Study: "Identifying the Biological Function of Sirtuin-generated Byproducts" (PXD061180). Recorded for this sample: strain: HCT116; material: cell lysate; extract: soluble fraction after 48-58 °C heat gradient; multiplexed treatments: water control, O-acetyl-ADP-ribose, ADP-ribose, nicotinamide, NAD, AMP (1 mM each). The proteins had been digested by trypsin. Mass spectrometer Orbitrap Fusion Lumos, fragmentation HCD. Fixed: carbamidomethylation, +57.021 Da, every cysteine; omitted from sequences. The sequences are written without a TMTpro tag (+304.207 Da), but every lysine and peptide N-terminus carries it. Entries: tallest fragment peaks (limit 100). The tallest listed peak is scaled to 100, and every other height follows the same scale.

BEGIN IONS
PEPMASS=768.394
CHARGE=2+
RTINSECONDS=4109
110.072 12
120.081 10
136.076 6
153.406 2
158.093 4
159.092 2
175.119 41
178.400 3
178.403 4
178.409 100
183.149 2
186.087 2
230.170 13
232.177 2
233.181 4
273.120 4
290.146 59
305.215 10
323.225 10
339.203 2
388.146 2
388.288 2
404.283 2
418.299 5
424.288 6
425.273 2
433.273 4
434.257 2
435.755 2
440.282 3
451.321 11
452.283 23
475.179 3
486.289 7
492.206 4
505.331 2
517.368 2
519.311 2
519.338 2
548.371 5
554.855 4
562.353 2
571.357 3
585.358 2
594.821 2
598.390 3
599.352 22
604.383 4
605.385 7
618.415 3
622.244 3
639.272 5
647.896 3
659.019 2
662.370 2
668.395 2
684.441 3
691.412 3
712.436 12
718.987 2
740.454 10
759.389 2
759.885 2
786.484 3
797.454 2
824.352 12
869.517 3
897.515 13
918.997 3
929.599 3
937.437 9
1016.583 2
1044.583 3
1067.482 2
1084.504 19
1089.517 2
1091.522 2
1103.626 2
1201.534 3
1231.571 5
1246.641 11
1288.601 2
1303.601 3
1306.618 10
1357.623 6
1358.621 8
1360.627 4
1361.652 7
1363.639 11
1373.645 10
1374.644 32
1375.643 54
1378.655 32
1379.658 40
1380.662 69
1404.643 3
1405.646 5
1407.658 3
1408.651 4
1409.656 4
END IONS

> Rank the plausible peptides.
#1 FFIGQFSDDR [99%]

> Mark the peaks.
290.146 [y(2)], 175.119 [y(1)], 452.283 [b(1)], 599.352 [b(2)], 1084.504 [y(9)], 897.515 [b(5)], 824.352 [y(7)], 712.436 [b(3)], 1246.641 [b(8)], 120.081 [imm(F)], 305.215 [tag ion], 937.437 [y(8)], 424.288 [a(1)], 639.272 [y(5)], 273.120 [y(2)-NH3], 492.206 [y(4)], 158.093 [y(1)-NH3], 684.441 [a(3)], 571.357 [a(2)], 475.179 [y(4)-NH3], 1044.583 [b(6)], 622.244 [y(5)-NH3], 869.517 [a(5)], 1067.482 [y(9)-NH3], 759.885 [p-NH3++], 1016.583 [a(6)], 759.389 [p-H2O++], 388.146 [y(3)-NH3]

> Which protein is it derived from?
DNA mismatch repair protein Msh6 (MSH6, P52701), residues 568 to 577.

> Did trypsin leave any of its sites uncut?
No.

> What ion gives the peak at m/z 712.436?
The m/z 712.436 peak is b(3), meaning the first 3 residues (FFI), charge 1+.